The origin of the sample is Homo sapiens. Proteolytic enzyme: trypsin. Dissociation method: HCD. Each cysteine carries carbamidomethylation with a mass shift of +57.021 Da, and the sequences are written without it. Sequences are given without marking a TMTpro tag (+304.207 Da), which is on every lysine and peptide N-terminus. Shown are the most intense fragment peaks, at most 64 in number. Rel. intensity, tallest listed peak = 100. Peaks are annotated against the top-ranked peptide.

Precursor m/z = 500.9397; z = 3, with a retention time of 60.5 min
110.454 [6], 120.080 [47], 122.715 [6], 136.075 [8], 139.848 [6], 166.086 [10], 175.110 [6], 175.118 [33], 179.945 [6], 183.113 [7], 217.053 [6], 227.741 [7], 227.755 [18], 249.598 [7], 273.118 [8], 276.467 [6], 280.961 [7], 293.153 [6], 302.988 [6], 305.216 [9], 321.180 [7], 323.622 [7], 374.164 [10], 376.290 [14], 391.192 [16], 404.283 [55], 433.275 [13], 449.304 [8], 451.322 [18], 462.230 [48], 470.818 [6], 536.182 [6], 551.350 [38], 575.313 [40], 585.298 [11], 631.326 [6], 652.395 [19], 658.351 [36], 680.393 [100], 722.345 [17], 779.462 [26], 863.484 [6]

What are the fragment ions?
- b(3), 680.393
- b(1), 404.283
- y(4), 462.230
- F immonium, 120.080
- y(5), 575.313
- b(2), 551.350
- y(6)-64, 658.351
- y(1), 175.118
- b(4), 779.462
- a(3), 652.395
- y(6), 722.345
- y(3), 391.192
- a(1), 376.290
- y(3)-17, 374.164
- cleaved tag, 305.216
- y(2)-17, 273.118

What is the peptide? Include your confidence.
1. VFEVM(+15.99)LATDR (secure)